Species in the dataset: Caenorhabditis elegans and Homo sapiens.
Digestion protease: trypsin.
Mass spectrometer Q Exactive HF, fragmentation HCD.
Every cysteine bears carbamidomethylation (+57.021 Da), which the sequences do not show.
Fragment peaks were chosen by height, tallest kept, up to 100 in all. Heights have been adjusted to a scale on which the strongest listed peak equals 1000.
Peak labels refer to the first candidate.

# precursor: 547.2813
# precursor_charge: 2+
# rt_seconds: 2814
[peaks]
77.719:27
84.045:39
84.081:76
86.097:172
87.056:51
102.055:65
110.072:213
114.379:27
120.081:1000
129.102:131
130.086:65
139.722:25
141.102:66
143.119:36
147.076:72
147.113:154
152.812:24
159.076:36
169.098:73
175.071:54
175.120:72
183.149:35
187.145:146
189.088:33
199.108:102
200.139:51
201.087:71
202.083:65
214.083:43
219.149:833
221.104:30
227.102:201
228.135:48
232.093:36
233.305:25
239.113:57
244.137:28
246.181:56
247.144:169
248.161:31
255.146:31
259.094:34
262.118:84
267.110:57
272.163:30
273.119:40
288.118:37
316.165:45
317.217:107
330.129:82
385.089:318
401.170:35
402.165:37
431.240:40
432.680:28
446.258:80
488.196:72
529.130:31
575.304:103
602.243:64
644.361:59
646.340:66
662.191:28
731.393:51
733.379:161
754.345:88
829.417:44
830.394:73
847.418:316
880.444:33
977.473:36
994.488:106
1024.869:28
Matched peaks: y1 at 147.113, y2 at 246.181, y3 at 317.217, y4 at 446.258, y5 at 575.304, y6 at 646.340, y7 at 733.379, y8 at 847.418, y9 at 994.488, b2 at 247.144, y1-H2O at 129.102, y1-NH3 at 130.086, y8-H2O at 829.417, y8-NH3 at 830.394, a2 at 219.149, SA internal at 159.076, AE internal at 201.087, NS internal at 202.083, EE internal at 259.094, FN internal at 262.118, NSA internal at 273.119, SAE internal at 288.118, AEE internal at 330.129, AEEA internal at 401.170, NSAE internal at 402.165, E-H2O immonium at 84.045, K-NH3 immonium at 84.081, N immonium at 87.056, E immonium at 102.055, F immonium at 120.081
Leading candidate: VFNSAEEAVK (confidence 0.99)
Mass error: +2.7 ppm; Share of listed intensity explained: 60%; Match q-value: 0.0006; Protein's organism: Caenorhabditis elegans; Precursor neutral mass: 1092.548 Da; Residues the ladder does not order: none